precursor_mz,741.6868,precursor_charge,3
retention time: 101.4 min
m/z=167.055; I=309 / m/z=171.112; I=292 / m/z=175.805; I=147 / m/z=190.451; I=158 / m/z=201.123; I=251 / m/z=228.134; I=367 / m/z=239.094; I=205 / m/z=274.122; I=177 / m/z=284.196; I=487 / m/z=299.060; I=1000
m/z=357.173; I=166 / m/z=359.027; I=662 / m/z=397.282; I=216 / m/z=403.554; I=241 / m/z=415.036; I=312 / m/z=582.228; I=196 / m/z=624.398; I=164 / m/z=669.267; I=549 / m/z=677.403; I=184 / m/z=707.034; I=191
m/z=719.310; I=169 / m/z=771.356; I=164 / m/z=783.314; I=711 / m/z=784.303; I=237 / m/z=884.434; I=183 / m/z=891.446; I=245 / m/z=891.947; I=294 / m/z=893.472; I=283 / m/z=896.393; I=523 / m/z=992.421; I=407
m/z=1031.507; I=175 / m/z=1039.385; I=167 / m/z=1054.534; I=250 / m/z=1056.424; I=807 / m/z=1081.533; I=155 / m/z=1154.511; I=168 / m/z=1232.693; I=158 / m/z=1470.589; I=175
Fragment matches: y4+ (582.228); y5+ (669.267); y6+ (783.314); y7+ (896.393); y8+ (1056.424); y12+ (1470.589); b2+ (171.112); b3+ (284.196); b4+ (397.282); b6+ (624.398); b10+ (1054.534); y6-CH4SO+ (719.310); y8-CH4SO+ (992.421); y8-NH3+ (1039.385); internal NLE (357.173)
Plausible peptides:
* GLIINLEDGEIC[Carbamidomethyl]LNSM[Oxidation]QC[Carbamidomethyl]K	confident, 99%
Chemical formula: C91H155N25O33S3; Intensity explained: 46%; Bond coverage: 11 of 18; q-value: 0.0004; Measured neutral mass: 2222.039 Da; Order not shown by the fragments: G1-L2, N5-L6, D8-E10, M16-K19

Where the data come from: Sample conditions: strain: C57BL/6J; material: feces; treatment: 20% casein protein diet. Digestion was done with trypsin. Data were collected with HCD fragmentation on Q Exactive HF.